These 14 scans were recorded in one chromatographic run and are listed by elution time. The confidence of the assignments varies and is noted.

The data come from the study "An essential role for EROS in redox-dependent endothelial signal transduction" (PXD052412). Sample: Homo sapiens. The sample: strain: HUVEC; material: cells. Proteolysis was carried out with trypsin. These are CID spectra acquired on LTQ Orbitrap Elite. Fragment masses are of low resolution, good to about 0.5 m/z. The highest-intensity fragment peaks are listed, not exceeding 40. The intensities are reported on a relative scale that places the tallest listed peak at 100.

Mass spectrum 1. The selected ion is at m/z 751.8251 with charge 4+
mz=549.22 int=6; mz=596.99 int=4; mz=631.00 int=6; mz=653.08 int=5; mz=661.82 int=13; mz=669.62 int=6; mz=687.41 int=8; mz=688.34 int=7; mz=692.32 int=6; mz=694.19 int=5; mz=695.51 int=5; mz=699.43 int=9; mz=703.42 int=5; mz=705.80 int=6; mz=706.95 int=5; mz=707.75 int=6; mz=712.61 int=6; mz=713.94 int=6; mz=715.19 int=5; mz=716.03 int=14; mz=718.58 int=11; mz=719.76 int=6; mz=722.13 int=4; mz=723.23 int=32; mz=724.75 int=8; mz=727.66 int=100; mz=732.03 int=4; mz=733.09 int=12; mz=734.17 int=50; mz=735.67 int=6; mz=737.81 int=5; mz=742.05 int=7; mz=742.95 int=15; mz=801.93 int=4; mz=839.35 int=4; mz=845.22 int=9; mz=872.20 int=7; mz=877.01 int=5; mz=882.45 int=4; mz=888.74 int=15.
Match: no peptide assigned

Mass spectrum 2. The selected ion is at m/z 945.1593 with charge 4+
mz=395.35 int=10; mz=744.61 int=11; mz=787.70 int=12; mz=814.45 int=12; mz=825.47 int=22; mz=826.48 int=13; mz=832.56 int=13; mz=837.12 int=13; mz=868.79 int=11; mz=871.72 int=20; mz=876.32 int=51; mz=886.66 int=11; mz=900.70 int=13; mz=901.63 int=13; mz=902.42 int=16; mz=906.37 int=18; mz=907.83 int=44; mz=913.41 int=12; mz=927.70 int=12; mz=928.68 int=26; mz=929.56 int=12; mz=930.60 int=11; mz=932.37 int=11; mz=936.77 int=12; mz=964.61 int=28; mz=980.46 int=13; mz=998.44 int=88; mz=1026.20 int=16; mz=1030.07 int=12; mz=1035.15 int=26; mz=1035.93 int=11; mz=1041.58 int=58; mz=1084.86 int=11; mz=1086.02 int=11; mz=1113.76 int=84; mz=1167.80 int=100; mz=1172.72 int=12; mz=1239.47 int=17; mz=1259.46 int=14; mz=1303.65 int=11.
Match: IYYSEETSSDQGNEDEEEPKEVSSSTELHSNEK isolated at M+1 (leaning, 80%)
Interpreted peaks:
1030.07 y18++
825.47 y22+++
964.61 y26+++
998.44 y27+++
1041.58 y28+++
1303.65 b11
1167.80 y31+++ or b31+++

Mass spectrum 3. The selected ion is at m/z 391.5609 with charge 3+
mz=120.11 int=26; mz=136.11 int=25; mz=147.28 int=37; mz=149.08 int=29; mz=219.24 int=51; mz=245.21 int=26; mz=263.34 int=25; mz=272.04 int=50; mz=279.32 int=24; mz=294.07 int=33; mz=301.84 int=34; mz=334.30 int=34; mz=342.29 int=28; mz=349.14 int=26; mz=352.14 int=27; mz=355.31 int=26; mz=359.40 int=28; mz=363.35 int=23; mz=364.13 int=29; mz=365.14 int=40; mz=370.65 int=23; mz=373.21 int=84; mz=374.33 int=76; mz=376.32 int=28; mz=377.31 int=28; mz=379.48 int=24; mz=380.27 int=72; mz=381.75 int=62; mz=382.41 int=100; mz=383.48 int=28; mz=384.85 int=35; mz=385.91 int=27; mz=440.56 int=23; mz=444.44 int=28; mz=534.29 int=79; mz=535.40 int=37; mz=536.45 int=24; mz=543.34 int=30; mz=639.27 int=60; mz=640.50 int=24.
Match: not identified

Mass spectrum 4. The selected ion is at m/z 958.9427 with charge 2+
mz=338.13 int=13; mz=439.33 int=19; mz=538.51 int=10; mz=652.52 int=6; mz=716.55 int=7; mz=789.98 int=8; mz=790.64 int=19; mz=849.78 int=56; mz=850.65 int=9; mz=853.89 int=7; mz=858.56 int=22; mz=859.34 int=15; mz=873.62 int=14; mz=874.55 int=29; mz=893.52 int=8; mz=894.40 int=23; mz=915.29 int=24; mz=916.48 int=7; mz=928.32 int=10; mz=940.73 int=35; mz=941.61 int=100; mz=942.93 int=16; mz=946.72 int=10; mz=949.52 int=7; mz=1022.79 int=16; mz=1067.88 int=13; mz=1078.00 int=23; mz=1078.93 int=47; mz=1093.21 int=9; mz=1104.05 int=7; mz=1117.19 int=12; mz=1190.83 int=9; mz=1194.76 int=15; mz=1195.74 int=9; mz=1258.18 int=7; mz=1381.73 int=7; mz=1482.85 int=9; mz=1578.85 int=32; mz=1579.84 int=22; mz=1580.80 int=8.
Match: AEHPTWGDEQLFQTTR isolated at M+1 (doubtful, 35%); else AEHPTWGDEQ(+0.98)LFQTTR (doubtful, 20%); else AEHPTWGDEQLFQ(+0.98)TTR (doubtful, 5%)
Interpreted peaks, assuming the first:
652.52 y5
893.52 y7
1022.79 y8
1194.76 y10
1578.85 y13
789.98 y13++
858.56 y14++
338.13 b3
894.40 b8
849.78 y14-H2O++
949.52 p-H2O++
1195.74 y10 isotope
1579.84 y13 isotope

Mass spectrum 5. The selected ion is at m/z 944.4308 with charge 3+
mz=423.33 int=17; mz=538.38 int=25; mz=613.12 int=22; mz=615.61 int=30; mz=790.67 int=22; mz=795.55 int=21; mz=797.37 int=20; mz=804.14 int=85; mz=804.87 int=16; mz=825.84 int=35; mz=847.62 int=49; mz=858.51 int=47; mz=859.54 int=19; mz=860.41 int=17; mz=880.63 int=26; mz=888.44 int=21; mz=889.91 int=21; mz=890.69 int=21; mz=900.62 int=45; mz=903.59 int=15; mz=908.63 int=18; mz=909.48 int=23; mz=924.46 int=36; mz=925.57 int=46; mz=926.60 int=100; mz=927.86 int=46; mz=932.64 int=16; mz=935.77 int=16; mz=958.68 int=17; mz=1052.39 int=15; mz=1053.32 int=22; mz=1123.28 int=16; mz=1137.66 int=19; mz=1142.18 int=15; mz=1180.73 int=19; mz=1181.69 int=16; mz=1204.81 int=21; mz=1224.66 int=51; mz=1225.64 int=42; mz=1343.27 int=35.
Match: SFGTRPLSSGFSPEEAQQQDEEFEK isolated at M+1 (tentative, 60%); else SFGTRPLSSGFSPEEAQQ(+0.98)QDEEFEK (doubtful, 10%); else SFGTRPLSSGFSPEEAQ(+0.98)QQDEEFEK (doubtful, 5%); else SFGTRPLSSGFSPEEAQQQ(+0.98)DEEFEK (doubtful, 5%)
Protein: 182 kDa tankyrase-1-binding protein (TNKS1BP1, Q9C0C2)
Protein's organism: Homo sapiens
Interpreted peaks, assuming the first:
423.33 y3
924.46 y7
1052.39 y8
1180.73 y9
804.14 y13++
847.62 y14++
1137.66 b11
1224.66 b12
613.12 b12++
790.67 b15++
825.84 b16++
889.91 b17++
1204.81 b22++
1181.69 y9 isotope
1225.64 b12 isotope

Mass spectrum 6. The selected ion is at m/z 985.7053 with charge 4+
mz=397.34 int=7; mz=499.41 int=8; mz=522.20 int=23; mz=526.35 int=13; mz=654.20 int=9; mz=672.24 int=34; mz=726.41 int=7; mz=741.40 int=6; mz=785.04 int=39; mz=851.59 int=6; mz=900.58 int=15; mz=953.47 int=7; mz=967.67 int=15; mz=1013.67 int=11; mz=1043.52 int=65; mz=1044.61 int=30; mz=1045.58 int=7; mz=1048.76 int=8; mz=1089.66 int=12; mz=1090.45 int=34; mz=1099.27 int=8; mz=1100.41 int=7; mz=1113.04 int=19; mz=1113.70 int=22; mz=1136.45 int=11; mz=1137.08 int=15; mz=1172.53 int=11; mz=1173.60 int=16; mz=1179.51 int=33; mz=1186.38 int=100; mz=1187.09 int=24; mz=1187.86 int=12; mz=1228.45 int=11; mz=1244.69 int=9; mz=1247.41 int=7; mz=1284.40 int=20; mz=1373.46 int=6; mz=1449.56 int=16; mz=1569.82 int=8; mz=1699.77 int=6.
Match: STSEPAVPPEEAEPHTEPEEQVPVEAEPQNIEDEAK isolated at M+1 (tentative, 55%)
Interpreted peaks:
1043.52 y9
522.20 y9++
1172.53 y10
785.04 y14++
672.24 b7
1136.45 b21++
1186.38 b22++
1284.40 b24++
654.20 b7-H2O
741.40 a8
1044.61 y9 isotope

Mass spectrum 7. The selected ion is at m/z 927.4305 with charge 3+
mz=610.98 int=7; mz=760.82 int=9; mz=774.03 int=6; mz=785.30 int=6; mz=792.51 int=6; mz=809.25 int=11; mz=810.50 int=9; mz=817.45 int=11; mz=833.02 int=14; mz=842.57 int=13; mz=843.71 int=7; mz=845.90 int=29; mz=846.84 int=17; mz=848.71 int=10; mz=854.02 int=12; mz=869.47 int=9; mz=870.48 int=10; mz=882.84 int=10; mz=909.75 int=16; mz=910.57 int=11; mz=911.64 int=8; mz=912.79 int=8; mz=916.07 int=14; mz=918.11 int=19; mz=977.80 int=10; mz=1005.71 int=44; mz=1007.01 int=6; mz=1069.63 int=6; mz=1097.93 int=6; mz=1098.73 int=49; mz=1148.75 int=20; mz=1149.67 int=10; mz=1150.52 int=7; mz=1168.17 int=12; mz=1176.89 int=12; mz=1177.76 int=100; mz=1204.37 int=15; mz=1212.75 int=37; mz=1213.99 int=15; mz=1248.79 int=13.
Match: N(+0.98)GLAAGTGQGDFGPNSDGSFHASSSLTVK (leaning, 65%); else NGLAAGTGQ(+0.98)GDFGPNSDGSFHASSSLTVK (doubtful, 15%)
Too few site-determining ions to place the modification firmly.
Interpreted peaks, assuming the first:
792.51 y8
610.98 y12++
817.45 y16++
845.90 y17++
1005.71 y20++
1069.63 y21++
1097.93 y22++
1148.75 y23++
1176.89 y24++
785.30 y24+++
1212.75 y25++
870.48 y27+++
1168.17 y24-H2O++

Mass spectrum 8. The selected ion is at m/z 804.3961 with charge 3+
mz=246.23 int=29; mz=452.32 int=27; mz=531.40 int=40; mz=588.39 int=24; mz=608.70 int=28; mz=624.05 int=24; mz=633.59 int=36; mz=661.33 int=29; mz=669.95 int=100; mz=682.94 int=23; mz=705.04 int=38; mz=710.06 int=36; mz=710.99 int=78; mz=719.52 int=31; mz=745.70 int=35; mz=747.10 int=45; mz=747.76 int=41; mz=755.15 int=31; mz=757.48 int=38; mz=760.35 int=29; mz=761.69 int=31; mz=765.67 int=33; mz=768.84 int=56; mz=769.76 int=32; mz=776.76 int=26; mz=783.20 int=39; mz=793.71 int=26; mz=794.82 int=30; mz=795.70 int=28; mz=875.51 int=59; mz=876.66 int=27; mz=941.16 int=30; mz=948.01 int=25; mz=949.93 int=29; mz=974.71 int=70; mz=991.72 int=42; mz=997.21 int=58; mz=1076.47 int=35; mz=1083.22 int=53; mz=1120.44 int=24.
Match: N(+0.98)GNHVANSPVSIM(+15.99)VVQSEIGDAR (leaning, 65%); else NGN(+0.98)HVANSPVSIM(+15.99)VVQSEIGDAR (doubtful, 15%); else NGNHVAN(+0.98)SPVSIM(+15.99)VVQSEIGDAR (doubtful, 15%)
Too few site-determining ions to place the modification firmly.
Protein: Filamin-B (FLNB, O75369)
Protein's organism: Homo sapiens
Interpreted peaks, assuming the first:
246.23 y2
531.40 y5
875.51 y8
974.71 y9
710.99 y13++
1120.44 y21++
991.72 b10
669.95 b13++
719.52 b14++
768.84 b15++
941.16 b18++

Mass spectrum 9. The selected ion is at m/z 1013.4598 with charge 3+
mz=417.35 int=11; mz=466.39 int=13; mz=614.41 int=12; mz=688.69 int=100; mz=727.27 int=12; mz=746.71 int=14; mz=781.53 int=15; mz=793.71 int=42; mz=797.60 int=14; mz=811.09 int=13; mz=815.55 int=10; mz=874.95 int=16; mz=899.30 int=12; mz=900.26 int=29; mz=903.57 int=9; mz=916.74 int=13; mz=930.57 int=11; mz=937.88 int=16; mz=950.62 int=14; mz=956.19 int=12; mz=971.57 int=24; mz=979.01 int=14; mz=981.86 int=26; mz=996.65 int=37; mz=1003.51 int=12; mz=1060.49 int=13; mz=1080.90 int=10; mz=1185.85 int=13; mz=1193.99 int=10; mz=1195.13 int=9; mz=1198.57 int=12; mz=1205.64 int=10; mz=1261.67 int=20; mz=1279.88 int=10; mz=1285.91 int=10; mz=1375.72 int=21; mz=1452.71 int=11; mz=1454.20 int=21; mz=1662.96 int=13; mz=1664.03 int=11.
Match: LLNQEEGEYYNVPIPEGDEEGN(+0.98)MELR (tentative, 60%)
Interpreted peaks:
417.35 y3
688.69 y12++
793.71 y14++
900.26 y16++
981.86 y17++
1285.91 y22++
727.27 b6
1452.71 b12
1662.96 b14
1454.20 y25-H2O++
1664.03 b14 isotope

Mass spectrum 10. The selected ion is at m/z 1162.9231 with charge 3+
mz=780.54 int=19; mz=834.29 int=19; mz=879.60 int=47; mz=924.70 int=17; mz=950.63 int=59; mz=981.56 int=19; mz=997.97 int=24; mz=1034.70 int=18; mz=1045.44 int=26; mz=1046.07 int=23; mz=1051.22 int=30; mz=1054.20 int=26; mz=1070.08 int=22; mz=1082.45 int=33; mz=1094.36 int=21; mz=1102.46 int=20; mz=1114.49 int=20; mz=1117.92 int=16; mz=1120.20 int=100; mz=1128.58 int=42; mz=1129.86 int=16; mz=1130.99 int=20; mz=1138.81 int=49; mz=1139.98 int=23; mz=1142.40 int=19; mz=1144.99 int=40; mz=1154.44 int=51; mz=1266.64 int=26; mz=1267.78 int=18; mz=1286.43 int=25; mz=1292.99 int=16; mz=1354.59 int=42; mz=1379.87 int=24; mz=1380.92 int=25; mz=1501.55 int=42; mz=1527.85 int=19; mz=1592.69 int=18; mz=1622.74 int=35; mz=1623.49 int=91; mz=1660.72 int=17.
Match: QIPFPSGTPLHAN(+0.98)SMVSENVIQSTAVTTVSSGTK (tentative, 40%); else QIPFPSGTPLHANSMVSEN(+0.98)VIQSTAVTTVSSGTK (doubtful, 20%); else QIPFPSGTPLHANSMVSENVIQSTAVTTVSSGTK isolated at M+1 (doubtful, 15%)
Interpreted peaks, assuming the first:
780.54 y8
879.60 y9
950.63 y10
1138.81 y12
1266.64 y13
1379.87 y14
1380.92 y27++
1501.55 y30++
1623.49 y32++
1354.59 b26++
1034.70 y11-NH3
1139.98 y12 isotope
1267.78 y13 isotope

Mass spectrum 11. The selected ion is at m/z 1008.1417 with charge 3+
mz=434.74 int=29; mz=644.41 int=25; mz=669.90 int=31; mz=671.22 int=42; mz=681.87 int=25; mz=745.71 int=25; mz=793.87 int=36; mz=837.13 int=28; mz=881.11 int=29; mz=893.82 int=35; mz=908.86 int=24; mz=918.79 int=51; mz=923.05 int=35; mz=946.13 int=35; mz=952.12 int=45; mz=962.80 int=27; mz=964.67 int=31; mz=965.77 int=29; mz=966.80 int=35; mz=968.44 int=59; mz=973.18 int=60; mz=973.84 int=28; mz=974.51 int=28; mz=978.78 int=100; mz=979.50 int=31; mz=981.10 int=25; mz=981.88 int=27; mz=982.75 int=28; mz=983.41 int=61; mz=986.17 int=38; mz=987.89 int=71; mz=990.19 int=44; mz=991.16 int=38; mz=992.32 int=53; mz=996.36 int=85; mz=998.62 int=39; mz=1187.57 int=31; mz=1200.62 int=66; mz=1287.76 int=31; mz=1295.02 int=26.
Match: unidentified

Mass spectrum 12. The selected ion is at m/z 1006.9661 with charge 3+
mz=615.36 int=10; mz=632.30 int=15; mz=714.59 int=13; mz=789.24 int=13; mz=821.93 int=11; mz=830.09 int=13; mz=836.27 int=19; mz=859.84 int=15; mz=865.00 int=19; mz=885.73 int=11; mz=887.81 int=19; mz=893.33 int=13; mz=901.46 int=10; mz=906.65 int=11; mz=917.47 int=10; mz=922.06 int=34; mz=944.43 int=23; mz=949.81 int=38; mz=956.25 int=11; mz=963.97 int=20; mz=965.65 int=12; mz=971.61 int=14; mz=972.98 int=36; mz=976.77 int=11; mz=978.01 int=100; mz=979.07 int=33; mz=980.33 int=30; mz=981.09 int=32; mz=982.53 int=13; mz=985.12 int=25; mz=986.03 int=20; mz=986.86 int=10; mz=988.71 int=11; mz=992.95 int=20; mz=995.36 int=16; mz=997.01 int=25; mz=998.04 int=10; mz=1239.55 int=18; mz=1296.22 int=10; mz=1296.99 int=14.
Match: not identified

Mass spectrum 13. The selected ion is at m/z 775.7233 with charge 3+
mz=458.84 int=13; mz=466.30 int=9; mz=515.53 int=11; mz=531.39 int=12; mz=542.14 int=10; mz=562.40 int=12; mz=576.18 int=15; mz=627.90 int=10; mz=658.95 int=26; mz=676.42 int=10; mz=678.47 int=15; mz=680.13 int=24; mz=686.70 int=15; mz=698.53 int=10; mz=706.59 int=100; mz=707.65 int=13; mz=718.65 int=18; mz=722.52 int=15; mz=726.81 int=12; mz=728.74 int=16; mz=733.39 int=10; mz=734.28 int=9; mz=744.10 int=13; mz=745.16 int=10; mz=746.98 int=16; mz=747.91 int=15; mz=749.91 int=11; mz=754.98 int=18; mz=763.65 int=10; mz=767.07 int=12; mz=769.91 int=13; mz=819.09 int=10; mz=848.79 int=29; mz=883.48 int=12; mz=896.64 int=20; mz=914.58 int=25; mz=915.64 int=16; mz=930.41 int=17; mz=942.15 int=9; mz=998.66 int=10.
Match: SELETALGIGGFGYPAM(+15.99)AAINAR (tentative, 55%)
Interpreted peaks:
930.41 y9
706.59 y14++
883.48 y18++
998.66 y20++
698.53 b14++
746.98 b15++
542.14 b5-H2O
744.10 b7 or y7-H2O
769.91 p-H2O+++

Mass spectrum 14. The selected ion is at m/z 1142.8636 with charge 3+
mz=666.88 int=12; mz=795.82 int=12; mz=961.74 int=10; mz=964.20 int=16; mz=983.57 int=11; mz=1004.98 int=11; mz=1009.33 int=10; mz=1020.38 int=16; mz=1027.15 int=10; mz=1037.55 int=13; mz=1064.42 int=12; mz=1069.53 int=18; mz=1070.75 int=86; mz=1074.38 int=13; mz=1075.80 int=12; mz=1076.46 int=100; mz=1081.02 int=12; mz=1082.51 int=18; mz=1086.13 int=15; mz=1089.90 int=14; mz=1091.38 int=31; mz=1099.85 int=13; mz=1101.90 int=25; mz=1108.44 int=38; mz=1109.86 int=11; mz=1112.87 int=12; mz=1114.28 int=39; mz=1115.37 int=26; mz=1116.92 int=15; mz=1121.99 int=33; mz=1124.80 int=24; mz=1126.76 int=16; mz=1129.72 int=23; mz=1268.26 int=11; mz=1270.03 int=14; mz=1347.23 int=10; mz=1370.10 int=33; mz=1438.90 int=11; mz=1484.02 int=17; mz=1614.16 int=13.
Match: ALDSNSLENDDLSAPGREPGHFNPESREDTR isolated at M+1 (tentative, 55%); else TLGEIPTYGLAGNREEQEELMDFERDEER (doubtful, 5%)
More than one sequence is compatible with the scan.
Interpreted peaks, assuming the first:
1126.76 y20++
1020.38 b20++